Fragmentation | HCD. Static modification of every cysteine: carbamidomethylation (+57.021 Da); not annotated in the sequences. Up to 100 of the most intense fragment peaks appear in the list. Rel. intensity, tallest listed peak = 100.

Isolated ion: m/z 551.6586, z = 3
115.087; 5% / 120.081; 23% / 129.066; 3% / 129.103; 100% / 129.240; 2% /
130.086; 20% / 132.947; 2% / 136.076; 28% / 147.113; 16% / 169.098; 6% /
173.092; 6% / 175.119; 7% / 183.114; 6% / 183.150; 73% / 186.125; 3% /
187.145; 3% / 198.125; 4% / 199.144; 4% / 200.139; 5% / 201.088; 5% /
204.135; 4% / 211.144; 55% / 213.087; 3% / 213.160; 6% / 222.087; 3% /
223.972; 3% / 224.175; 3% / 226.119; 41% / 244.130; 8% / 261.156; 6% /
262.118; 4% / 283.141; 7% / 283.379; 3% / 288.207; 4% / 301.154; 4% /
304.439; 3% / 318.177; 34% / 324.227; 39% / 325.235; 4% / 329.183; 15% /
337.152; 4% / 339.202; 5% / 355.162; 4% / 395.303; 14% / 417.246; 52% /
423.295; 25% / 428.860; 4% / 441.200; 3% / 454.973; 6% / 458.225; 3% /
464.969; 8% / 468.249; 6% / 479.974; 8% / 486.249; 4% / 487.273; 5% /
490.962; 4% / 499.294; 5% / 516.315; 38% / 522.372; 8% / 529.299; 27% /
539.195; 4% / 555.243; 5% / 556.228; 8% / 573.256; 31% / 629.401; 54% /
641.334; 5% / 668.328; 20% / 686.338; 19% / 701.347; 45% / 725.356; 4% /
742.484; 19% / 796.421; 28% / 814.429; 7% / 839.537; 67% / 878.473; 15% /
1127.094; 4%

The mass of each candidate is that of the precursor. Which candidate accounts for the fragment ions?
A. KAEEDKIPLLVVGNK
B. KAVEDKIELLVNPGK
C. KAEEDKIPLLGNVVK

The peptide is KAEEDKIPLLVVGNK (A). The counts of b and y ions that match are 14 for A, 3 for B and 11 for C.

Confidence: 0.99
Peak identities: y1-H2O (129.103), internal-IP-CO (183.150), y8 (839.537), internal-IP (211.144), y6 (629.401), y4 (417.246), b6 (701.347), internal-IPL (324.227), y5 (516.315), y3 (318.177), b5 (573.256), b7-H2O (796.421), internal-PLLV (423.295), y1-NH3 (130.086), y7 (742.484), y1 (147.113), b3 (329.183), b5-NH3 (556.228), y2-NH3 (244.130), b7 (814.429), internal-AE-CO (173.092), internal-LV (213.160), b2-NH3 (183.114), y2 (261.156), b5-H2O (555.243), y5-NH3 (499.294), b2 (200.139), internal-AE (201.088), internal-VV (199.144), y3-NH3 (301.154), b4 (458.225), b4-NH3 (441.200)